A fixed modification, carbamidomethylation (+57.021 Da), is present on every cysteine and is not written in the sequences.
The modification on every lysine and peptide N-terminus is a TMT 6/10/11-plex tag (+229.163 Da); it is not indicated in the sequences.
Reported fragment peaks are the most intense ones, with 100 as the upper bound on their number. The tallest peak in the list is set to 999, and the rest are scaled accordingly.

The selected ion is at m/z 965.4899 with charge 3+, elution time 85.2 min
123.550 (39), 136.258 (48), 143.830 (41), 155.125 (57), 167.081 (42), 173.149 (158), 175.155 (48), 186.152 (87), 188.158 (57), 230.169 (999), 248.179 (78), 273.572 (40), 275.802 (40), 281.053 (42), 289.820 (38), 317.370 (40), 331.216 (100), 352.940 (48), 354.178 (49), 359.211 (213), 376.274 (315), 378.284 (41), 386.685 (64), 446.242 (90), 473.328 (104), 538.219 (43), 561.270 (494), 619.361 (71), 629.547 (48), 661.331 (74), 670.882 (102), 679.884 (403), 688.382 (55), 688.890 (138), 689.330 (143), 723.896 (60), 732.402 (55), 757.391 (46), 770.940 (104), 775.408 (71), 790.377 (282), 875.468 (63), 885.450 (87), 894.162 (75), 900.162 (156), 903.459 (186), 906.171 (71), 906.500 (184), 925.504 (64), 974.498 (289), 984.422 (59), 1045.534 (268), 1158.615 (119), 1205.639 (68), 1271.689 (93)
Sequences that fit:
1. ESDQTLAALLS(ph)PKESS(ph)GGEK (85%)
2. ESDQTLAALLS(ph)PKES(ph)SGGEK (10%)
The site of the modification is ambiguous.
Mods: phosphorylation on S11 and phosphorylation on S16
Mass error: +5.1 ppm
Intensity explained: 65%
Bonds covered: 12 of 19
Protein: Protein SON (SON, P18583)
Precursor neutral mass: 2893.448 Da
Ion assignments (top candidate):
- 376.274: y1
- 619.361: y4
- 359.211: b1
- 446.242: b2
- 561.270: b3
- 689.330: b4
- 790.377: b5
- 903.459: b6
- 974.498: b7
- 1045.534: b8
- 1158.615: b9
- 1271.689: b10
- 688.382: y5-H3PO4
- 775.408: y6-H3PO4
- 984.422: y7-H2O
- 679.884: y9-H3PO4++
- 885.450: b6-H2O
- 331.216: a1
- 661.331: a4
- 875.468: a6
- 230.169: tag ion

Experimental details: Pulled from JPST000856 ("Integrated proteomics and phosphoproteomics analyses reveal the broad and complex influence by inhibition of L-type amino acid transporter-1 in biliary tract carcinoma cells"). The origin of the sample is Homo sapiens. Sample conditions: strain: HuCCT1; material: biliary tract cancer cells; extract: IMAC phosphopeptide enrichment. Proteins were cut into peptides with trypsin. Tandem mass spectra were obtained on Q Exactive.